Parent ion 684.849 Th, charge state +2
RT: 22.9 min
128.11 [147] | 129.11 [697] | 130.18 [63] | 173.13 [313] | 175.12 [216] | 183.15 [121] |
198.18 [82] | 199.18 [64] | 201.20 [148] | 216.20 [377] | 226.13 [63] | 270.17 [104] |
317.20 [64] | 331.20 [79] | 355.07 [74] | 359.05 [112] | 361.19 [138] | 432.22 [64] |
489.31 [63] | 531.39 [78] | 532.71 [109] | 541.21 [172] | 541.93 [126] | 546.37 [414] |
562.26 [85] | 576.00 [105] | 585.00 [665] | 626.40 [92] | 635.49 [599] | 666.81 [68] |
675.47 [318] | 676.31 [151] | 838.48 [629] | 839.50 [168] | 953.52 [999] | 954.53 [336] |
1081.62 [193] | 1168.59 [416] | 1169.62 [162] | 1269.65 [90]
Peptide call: VTSKDYEGKWR - almost certain
Mods: none
Elemental formula: C61H93N17O19
Backbone bonds with an ion: 10 of 10
Source protein: Alkyl hydroperoxide reductase C (MSMEG_4891, A0R1V9)
Protein positions: 38-48
Observed mass: 1367.683 Da
Residues whose order the peaks leave open: none
Interpreted peaks:
y1: 175.12
y2: 361.19
y3: 489.31
y4: 546.37
y5: 675.47
y6: 838.48
y7: 953.52
y8: 1081.62
y8²⁺: 541.21
y9: 1168.59
y9²⁺: 585.00
y10: 1269.65
y10²⁺: 635.49
b2: 201.20
b5: 531.39
y9-H2O²⁺: 576.00
y10-H2O²⁺: 626.40
b2-H2O: 183.15
b3-H2O: 270.17
a2: 173.13
y5 isotope: 676.31
y6 isotope: 839.50
y7 isotope: 954.53
y9 isotope: 1169.62

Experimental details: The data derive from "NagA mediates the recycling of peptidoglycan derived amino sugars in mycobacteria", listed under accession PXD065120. The material is from Mycolicibacterium smegmatis. The sample: material: whole cells; medium: Middlebrook 7H9; time: mid-exponential phase (OD600 0.8); genotype: nagA deletion mutant. The protein sample was treated with trypsin for digestion. Instrument | Orbitrap Fusion. Fragment m/z values are accurate only to about 0.5.